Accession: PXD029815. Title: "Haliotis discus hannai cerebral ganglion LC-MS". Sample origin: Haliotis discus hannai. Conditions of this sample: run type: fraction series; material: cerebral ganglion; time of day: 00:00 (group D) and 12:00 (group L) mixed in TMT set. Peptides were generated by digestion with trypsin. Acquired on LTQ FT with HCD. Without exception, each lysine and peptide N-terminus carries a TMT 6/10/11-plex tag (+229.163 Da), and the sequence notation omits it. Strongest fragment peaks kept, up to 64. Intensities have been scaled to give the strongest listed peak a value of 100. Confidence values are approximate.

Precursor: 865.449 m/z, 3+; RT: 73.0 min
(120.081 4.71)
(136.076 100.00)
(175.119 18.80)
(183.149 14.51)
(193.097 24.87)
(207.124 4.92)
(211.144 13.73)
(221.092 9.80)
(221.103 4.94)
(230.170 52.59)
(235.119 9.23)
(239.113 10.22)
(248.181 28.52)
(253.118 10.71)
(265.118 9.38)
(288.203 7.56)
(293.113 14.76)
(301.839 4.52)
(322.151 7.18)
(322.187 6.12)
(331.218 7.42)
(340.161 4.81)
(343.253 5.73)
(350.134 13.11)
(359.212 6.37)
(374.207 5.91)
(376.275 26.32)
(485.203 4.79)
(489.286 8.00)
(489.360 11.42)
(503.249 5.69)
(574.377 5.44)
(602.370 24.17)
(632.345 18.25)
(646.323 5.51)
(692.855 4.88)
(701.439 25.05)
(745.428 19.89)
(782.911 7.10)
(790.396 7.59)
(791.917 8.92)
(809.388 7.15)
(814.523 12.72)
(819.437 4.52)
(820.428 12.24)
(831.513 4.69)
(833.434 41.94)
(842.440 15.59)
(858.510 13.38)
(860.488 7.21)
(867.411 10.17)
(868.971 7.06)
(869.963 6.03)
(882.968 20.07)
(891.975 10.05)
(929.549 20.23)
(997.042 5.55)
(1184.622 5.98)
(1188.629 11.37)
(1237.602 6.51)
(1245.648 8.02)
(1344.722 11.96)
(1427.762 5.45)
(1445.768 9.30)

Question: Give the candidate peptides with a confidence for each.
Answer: TTGIVLDSGDGVTHTVPIYEGYA
Probability correct: 99%

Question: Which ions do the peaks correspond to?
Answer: 136.076 [imm. Y] | 183.149 [internal-PI-CO] | 193.097 [internal-GY-CO] | 211.144 [internal-PI] | 221.092 [internal-GY] | 221.103 [internal-TH-H2O] | 230.170 [cleaved tag] | 239.113 [internal-TH] | 253.118 [y2] | 265.118 [internal-YE-CO] | 293.113 [internal-YE] | 322.151 [internal-THT-H2O] | 331.218 [b1] | 340.161 [internal-THT] | 350.134 [internal-YEG] | 374.207 [internal-PIY] | 489.286 [b3] | 503.249 [internal-PIYE] | 574.377 [a4] | 602.370 [b4] | 701.439 [b5] | 782.911 [b14-H2O++] | 791.917 [b14++] | 814.523 [b6] | 833.434 [b15-H2O++] | 842.440 [b15++] | 882.968 [b16-H2O++] | 891.975 [b16++] | 929.549 [b7] | 997.042 [b18++] | 1188.629 [b10] | 1245.648 [b11] | 1344.722 [b12] | 1427.762 [b13-H2O] | 1445.768 [b13]

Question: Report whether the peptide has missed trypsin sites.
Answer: The peptide contains none.

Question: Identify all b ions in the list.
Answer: b1, b3, b4, b5, b6, b7, b10, b11, b12, b13, b14, b15, b16 and b18.